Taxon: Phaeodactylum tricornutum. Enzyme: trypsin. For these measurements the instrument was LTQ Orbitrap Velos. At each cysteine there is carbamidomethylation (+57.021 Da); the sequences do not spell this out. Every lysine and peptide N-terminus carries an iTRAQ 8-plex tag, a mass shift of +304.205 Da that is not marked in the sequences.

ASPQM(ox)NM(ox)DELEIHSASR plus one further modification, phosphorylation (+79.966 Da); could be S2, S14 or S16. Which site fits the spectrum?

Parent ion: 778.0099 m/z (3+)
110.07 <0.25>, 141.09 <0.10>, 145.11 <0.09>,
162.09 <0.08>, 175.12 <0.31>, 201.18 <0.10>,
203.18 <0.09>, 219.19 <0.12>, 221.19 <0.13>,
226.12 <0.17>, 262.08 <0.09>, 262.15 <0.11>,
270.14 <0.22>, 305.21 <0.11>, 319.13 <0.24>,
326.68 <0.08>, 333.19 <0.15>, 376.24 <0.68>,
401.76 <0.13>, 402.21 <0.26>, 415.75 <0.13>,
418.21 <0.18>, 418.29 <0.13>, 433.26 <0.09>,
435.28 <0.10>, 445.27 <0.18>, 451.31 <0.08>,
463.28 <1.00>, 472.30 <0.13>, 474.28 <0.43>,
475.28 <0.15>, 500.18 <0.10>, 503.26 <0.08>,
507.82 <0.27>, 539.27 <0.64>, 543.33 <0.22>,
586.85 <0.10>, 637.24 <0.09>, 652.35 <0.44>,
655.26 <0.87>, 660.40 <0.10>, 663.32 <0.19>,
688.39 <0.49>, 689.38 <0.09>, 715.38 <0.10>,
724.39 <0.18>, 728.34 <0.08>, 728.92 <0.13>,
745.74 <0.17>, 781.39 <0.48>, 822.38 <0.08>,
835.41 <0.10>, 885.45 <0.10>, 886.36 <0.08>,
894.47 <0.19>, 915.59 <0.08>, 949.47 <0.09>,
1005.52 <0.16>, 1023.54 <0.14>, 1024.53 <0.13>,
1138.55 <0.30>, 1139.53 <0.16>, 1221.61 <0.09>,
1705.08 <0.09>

Modification site S14, peptide ASPQM(ox)NM(ox)DELEIHS(ph)ASR. There is a fit between y2 at 262.15 and y3 at 333.19 and S14, and none between y2 at 262.15 and y3 at 333.19 and S16. Placement on S14 fits y5²⁺ at 319.13, b2 at 463.28 and b4 at 688.39; placement on S2 does not.

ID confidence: confident, 98%
Ions assigned:
- y1, 175.12
- y2, 262.15
- y3, 333.19
- y4, 500.18
- y5, 637.24
- y5²⁺, 319.13
- b1, 376.24
- b2, 463.28
- b4, 688.39
- b5, 835.41
- b6, 949.47
- y4-H3PO4, 402.21
- y5-H3PO4, 539.27
- y5-H3PO4²⁺, 270.14
- y6-H3PO4, 652.35
- y6-H3PO4²⁺, 326.68
- y7-H3PO4, 781.39
- y8-H3PO4, 894.47
- y9-H3PO4, 1023.54
- y10-H3PO4, 1138.55
- b2-H2O, 445.27
- a2, 435.28
- a4, 660.40
- internal PQ, 226.12
- internal M(ox)N, 262.08
- Imm-H, 110.07
- intact tag, 305.21